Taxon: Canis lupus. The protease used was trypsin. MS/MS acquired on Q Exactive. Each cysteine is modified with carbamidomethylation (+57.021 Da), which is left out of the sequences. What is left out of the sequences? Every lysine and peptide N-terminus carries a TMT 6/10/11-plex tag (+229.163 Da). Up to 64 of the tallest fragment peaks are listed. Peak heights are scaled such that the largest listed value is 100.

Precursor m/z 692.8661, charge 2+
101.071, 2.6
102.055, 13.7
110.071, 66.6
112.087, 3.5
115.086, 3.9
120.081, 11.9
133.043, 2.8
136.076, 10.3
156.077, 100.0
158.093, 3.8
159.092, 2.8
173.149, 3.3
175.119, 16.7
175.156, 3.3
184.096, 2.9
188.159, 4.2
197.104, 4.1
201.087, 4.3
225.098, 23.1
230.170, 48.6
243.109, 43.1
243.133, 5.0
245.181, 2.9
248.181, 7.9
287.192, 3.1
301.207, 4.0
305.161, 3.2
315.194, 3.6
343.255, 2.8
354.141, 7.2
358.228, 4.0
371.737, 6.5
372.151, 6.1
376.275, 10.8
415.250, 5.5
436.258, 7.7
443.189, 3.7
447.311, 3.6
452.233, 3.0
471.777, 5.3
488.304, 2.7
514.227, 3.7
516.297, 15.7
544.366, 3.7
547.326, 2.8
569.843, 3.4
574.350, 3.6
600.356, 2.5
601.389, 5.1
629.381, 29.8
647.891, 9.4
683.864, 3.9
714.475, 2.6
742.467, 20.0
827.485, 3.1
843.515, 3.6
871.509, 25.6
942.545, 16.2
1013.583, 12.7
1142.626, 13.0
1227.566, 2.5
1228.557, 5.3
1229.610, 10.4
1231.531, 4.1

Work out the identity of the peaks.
{"y1 +H": 156.08, "y2 +S": 243.11, "y3 +E": 372.15, "y4 +A": 443.19, "y5 +A": 514.23, "b1 +G": 287.19, "b2 +Q": 415.25, "b3 +T": 516.30, "b4 +L": 629.38, "b5 +L": 742.47, "b6 +E": 871.51, "b7 +A": 942.55, "b8 +A": 1013.58, "b9 +E": 1142.63, "y2-H2O": 225.10, "y3-H2O": 354.14, "a3": 488.30, "a4": 601.39, "a5": 714.48, "a6": 843.52, "parent-H2O++": 683.86, "int. EA": 201.09, "int. LE": 243.13, "imm. Q": 101.07, "imm. E": 102.06, "imm. H": 110.07, "whole tag": 230.17}

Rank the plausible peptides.
1. GQTLLEAAESH (0.99)